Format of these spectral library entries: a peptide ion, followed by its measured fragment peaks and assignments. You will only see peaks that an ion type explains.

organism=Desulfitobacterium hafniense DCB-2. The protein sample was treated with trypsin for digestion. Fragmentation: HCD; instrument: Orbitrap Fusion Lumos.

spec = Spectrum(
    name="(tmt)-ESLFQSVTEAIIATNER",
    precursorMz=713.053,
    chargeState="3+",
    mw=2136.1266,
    peaks=[(101.071, 8.5, "Imm-Q"), (120.081, 45.5, "Imm-F"), (158.093, 6.3, "y1-NH3"), (175.119, 30.2, "y1"), (198.088, 18.2, "int. QS-H2O"), (203.103, 10.1, "int. TE-CO"), (216.098, 7.0, "int. QS"), (230.171, 18.2, "cleaved tag"), (231.098, 22.7, "int. TE"), (276.135, 7.6, "int. FQ"), (287.136, 7.3, "y2-NH3"), (302.135, 23.1, "int. TEA"), (304.162, 6.7, "y2"), (359.214, 9.4, "b1"), (401.179, 8.3, "y3-NH3"), (418.206, 10.6, "y3"), (446.247, 26.0, "b2"), (519.254, 33.3, "y4"), (531.336, 15.1, "a3"), (541.321, 8.8, "b3-H2O"), (559.331, 100.0, "b3"), (590.291, 59.6, "y5"), (678.404, 11.6, "a4"), (703.375, 78.3, "y6"), (706.399, 97.7, "b4"), (806.463, 8.8, "a5"), (816.459, 41.7, "y7"), (834.458, 61.7, "b5"), (887.496, 41.0, "y8"), (893.497, 6.7, "a6"), (903.480, 57.9, "b6-H2O"), (921.491, 49.0, "b6"), (1002.549, 7.1, "b7-H2O"), (1016.540, 22.2, "y9"), (1020.560, 11.7, "b7"), (1103.596, 7.2, "b8-H2O"), (1117.588, 42.9, "y10"), (1250.650, 7.3, "b9"), (1303.687, 6.4, "y12"), (1321.686, 8.6, "b10")]
)
Confidence: 99%

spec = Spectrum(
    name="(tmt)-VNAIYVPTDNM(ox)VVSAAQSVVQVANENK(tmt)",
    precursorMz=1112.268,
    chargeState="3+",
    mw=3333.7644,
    peaks=[(136.076, 2.0, "Imm-Y"), (200.104, 2.1, "int. AQ"), (228.135, 3.6, "int. VQ"), (230.171, 18.1, "cleaved tag"), (262.087, 3.7, "int. NM(ox)"), (301.245, 1.8, "a1"), (314.136, 4.0, "int. PTD"), (329.240, 4.4, "b1"), (361.156, 1.8, "int. NM(ox)V"), (376.278, 9.0, "y1"), (377.115, 2.6, "int. DNM(ox)"), (428.180, 12.8, "int. PTDN"), (443.284, 5.2, "b2"), (486.327, 4.4, "a3"), (490.322, 13.5, "y2"), (514.322, 16.0, "b3"), (575.216, 14.3, "int. PTDNM(ox)"), (599.412, 4.6, "a4"), (601.354, 2.8, "y3-H2O"), (619.365, 7.1, "y3"), (627.407, 34.8, "b4"), (674.285, 7.7, "int. PTDNM(ox)V"), (716.383, 2.1, "y4-NH3"), (733.409, 13.6, "y4"), (762.476, 4.9, "a5"), (787.421, 2.2, "y5-NH3"), (790.471, 64.4, "b5"), (804.446, 26.4, "y5"), (861.545, 7.0, "a6"), (889.540, 100.0, "b6"), (903.516, 13.4, "y6"), (1013.563, 1.8, "y7-H2O"), (1014.550, 5.5, "y7-NH3"), (1031.575, 11.5, "y7"), (1087.642, 3.3, "b8"), (1130.644, 13.9, "y8"), (1202.670, 4.8, "b9"), (1229.713, 3.8, "y9"), (1316.735, 6.7, "y10"), (1444.804, 2.0, "y11"), (1515.842, 2.0, "y12")]
)
Confidence: 99%

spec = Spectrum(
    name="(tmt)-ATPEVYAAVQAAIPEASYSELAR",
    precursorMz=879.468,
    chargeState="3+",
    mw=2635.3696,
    peaks=[(101.071, 2.9, "Imm-Q"), (136.076, 60.0, "Imm-Y"), (143.118, 4.0, "int. AV-CO"), (158.093, 3.2, "y1-NH3"), (171.113, 3.7, "int. AV"), (175.119, 12.0, "y1"), (199.108, 6.7, "int. TP"), (200.103, 5.1, "int. QA"), (227.103, 10.9, "int. PE"), (228.135, 7.9, "int. VQ"), (230.171, 14.8, "cleaved tag"), (235.108, 5.6, "int. YA"), (246.156, 3.0, "y2"), (271.140, 5.0, "int. QAA"), (298.140, 6.1, "int. PEA"), (299.172, 5.4, "int. AVQ"), (301.208, 6.4, "b1"), (306.145, 5.2, "int. YAA"), (359.241, 7.4, "y3"), (385.173, 4.0, "int. PEAS"), (402.257, 12.1, "b2"), (561.776, 2.7, "y10^2"), (628.352, 35.7, "b4"), (699.426, 4.7, "a5"), (709.410, 2.9, "b5-H2O"), (727.421, 94.1, "b5"), (825.414, 5.2, "y7"), (890.484, 30.6, "b6"), (896.449, 19.8, "y8"), (961.521, 30.9, "b7"), (1004.563, 3.9, "a8"), (1025.494, 5.6, "y9"), (1032.559, 44.0, "b8"), (1104.535, 7.8, "y10-H2O"), (1105.525, 9.1, "y10-NH3"), (1122.545, 100.0, "y10"), (1131.626, 15.7, "b9"), (1235.629, 13.1, "y11"), (1306.667, 15.6, "y12"), (1377.704, 7.7, "y13"), (1505.762, 6.0, "y14")]
)
Confidence: 99%

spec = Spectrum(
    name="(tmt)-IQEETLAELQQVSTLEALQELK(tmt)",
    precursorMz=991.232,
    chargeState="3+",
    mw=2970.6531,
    peaks=[(101.071, 4.5, "Imm-Q"), (187.145, 3.5, "int. TL-CO"), (197.129, 4.5, "int. TL-H2O"), (200.140, 4.4, "int. QV-CO"), (201.087, 13.7, "int. AE"), (215.140, 5.7, "int. TL"), (225.124, 4.9, "int. EL-H2O"), (228.135, 3.6, "int. QV"), (230.171, 19.0, "cleaved tag"), (240.099, 10.2, "int. QE-H2O"), (242.151, 15.8, "int. LQ"), (243.135, 5.1, "int. EL"), (257.125, 11.3, "int. QQ"), (258.109, 3.2, "int. QE"), (314.172, 8.8, "int. LAE"), (343.256, 5.9, "b1"), (353.183, 7.4, "int. ELQ-H2O"), (370.210, 6.5, "int. LQQ"), (371.194, 5.1, "int. ELQ"), (376.277, 46.1, "y1"), (442.231, 3.3, "int. AELQ"), (471.315, 7.7, "b2"), (489.362, 35.0, "y2"), (600.358, 9.0, "b3"), (600.394, 4.3, "y3-H2O"), (618.405, 27.0, "y3"), (728.454, 4.2, "y4-H2O"), (729.400, 19.5, "b4"), (729.441, 7.4, "y4-NH3"), (746.464, 30.3, "y4"), (802.453, 3.3, "a5"), (812.438, 19.1, "b5-H2O"), (830.449, 49.2, "b5"), (859.548, 24.1, "y5"), (915.539, 6.4, "a6"), (925.523, 9.3, "b6-H2O"), (930.586, 23.0, "y6"), (943.533, 52.3, "b6"), (1014.570, 53.5, "b7"), (1041.618, 3.7, "y7-H2O"), (1059.629, 24.4, "y7"), (1115.619, 6.2, "a8"), (1143.613, 100.0, "b8"), (1172.713, 9.3, "y8"), (1256.698, 32.4, "b9"), (1360.792, 15.6, "y10"), (1384.756, 16.5, "b10"), (1459.862, 4.5, "y11"), (1512.814, 3.9, "b11")]
)
Confidence: 99%

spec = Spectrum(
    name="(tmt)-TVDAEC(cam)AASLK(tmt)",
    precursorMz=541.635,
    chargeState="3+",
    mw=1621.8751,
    peaks=[(102.055, 14.2, "Imm-E"), (133.044, 33.9, "Imm-C(cam)"), (141.066, 2.7, "int. AS-H2O"), (159.077, 3.9, "int. AS"), (201.088, 4.0, "int. AE"), (204.081, 7.0, "int. C(cam)A-CO"), (230.171, 27.4, "cleaved tag"), (232.076, 4.7, "int. C(cam)A"), (290.082, 3.1, "int. EC(cam)"), (303.113, 2.9, "int. C(cam)AA"), (331.220, 8.3, "b1"), (376.278, 100.0, "y1"), (402.293, 2.7, "a2"), (430.289, 14.4, "b2"), (489.362, 40.6, "y2"), (545.316, 82.1, "b3"), (558.384, 4.2, "y3-H2O"), (576.395, 72.9, "y3"), (588.358, 4.5, "a4"), (616.353, 74.4, "b4"), (629.422, 6.8, "y4-H2O"), (647.432, 43.4, "y4"), (700.459, 3.6, "y5-H2O"), (717.401, 16.0, "a5"), (718.469, 15.8, "y5"), (745.396, 80.3, "b5"), (877.432, 8.9, "a6"), (878.500, 3.2, "y6"), (905.427, 20.6, "b6"), (976.465, 7.0, "b7"), (1116.523, 4.3, "b9-H2O"), (1117.526, 4.8, "b9-H2O iso1")]
)
Confidence: 99%